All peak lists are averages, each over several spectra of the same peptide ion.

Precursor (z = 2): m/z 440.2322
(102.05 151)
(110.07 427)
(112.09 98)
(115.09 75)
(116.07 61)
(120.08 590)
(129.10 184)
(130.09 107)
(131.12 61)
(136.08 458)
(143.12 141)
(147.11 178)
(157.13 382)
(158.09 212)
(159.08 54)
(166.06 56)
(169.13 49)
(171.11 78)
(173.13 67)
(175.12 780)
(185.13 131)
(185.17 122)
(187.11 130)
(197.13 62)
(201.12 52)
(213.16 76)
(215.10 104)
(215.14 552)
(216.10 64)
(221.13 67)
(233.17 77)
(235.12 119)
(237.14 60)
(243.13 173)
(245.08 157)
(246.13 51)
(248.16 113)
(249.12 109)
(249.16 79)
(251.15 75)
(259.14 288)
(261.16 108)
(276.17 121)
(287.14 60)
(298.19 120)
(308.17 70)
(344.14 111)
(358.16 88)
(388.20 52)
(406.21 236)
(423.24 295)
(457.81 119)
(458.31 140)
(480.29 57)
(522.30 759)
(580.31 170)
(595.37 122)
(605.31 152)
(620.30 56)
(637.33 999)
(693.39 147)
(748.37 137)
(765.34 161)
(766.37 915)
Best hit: IEDVFTR (secure, 99%)
PTMs: none; Molecular formula: C39H62N10O13; Monoisotopic mass: 878.4498 Da; Order not shown by the fragments: none
Explained peaks: imm E (102.05), imm R-17 (112.09), imm F (120.08), y1-17 (158.09), y1 (175.12), int. DV-28 (187.11), int. DV (215.10), a2 (215.14), int. FT-28 (221.13), b2 (243.13), int. ED (245.08), int. FT (249.12), y2-17 (259.14), y2 (276.17), int. EDV (344.14), b3 (358.16), y3-17 (406.21), y3 (423.24), y4 (522.30), y5-17 (620.30), y5 (637.33), y6-18 (748.37), y6 (766.37)

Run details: The biological material was derived from Escherichia coli. Fragmentation used: HCD.